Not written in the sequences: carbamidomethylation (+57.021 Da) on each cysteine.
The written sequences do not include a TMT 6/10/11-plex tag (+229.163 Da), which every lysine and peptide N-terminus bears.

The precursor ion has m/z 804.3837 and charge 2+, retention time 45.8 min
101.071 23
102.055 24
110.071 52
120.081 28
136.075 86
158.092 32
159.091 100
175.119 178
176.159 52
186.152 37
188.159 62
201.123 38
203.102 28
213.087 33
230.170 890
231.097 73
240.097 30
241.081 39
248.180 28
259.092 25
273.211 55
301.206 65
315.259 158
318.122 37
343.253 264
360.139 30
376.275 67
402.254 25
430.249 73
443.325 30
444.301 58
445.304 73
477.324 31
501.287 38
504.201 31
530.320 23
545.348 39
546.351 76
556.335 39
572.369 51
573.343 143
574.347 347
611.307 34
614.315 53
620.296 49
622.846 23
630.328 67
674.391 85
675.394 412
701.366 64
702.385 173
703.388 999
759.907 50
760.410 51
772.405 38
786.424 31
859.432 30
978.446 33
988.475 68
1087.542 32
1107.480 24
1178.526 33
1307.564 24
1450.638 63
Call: AEAEAASEVWCR
Estimated confidence: 99%
Modified residues: only the fixed ones; Explained intensity: 33%; From protein: Arf-GAP domain and FG repeat-containing protein 2 (Agfg2, Q80WC7); Protein's organism: Mus musculus; Measured neutral mass: 1606.753 Da
Interpreted peaks:
175.119	y_1
620.296	y_4
978.446	y_8
1107.480	y_9
1178.526	y_10
1307.564	y_11
301.206	b_1
430.249	b_2
501.287	b_3
630.328	b_4
701.366	b_5
772.405	b_6
859.432	b_7
988.475	b_8
1087.542	b_9
158.092	y_1-NH3
318.122	y_2-NH3
504.201	y_3-NH3
273.211	a_1
402.254	a_2
102.055	Imm-E
159.091	Imm-W
230.170	tag ion

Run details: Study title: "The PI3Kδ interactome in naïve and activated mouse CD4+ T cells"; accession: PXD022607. The material is from Mus musculus. Experimental condition: material: CD4+ T cell blasts; extract: streptavidin affinity purification; mixed: p110δ-AviTag vs control pull-down, unstimulated vs TCR-stimulated. For digestion, trypsin was used. Data were collected with HCD fragmentation on Q Exactive Plus.